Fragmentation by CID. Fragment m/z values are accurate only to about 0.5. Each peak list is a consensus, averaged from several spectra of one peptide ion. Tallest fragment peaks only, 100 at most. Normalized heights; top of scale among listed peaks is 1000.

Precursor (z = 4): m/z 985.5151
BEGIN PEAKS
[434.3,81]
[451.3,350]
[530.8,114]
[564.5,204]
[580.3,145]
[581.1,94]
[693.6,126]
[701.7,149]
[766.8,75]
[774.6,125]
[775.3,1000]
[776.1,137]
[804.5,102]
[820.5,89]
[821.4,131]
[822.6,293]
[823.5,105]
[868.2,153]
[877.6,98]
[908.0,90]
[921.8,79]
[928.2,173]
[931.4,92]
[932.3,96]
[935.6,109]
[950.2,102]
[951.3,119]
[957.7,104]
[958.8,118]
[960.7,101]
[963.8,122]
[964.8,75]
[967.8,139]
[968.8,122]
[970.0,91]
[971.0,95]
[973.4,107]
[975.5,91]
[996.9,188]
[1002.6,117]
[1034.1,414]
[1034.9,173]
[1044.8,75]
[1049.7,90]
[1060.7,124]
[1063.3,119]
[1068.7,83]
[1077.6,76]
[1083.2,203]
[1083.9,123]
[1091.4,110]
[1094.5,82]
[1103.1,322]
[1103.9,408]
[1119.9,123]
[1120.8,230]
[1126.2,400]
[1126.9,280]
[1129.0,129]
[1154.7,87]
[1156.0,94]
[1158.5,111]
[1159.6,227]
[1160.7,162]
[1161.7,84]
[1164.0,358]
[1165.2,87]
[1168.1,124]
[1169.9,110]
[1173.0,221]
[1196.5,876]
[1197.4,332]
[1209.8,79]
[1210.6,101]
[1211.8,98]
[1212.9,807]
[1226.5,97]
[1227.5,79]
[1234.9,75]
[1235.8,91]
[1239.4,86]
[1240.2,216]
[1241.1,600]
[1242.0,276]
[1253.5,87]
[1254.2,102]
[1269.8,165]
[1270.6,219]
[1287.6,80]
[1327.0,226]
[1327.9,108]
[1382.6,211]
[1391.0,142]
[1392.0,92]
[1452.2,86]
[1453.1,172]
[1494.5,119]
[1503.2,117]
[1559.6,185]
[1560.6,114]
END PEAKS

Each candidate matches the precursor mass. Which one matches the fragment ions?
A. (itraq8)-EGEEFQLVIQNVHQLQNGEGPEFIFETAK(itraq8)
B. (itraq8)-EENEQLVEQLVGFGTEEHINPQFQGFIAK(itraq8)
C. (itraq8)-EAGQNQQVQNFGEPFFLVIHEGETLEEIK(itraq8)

C, that is, (itraq8)-EAGQNQQVQNFGEPFFLVIHEGETLEEIK(itraq8).

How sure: 0.99
Ions assigned: 451.3 is y1, 564.5 is y2, 693.6 is y3, 822.6 is y4, 935.6 is y5, 1103.1 is y16++, 1168.1 is y17++, 1196.5 is y18++, 1327.0 is y20++, 1391.0 is y21++, 434.3 is b1, 804.5 is b5, 1060.7 is b7, 1159.6 is b8, 1287.6 is b9, 1169.9 is b18++, 1226.5 is b19++, 1452.2 is b23++, 1269.8 is y19++ or b9-H2O, 1559.6 is b25++ or y24-H2O++, 823.5 is y4 M+1, 1160.7 is b8 M+1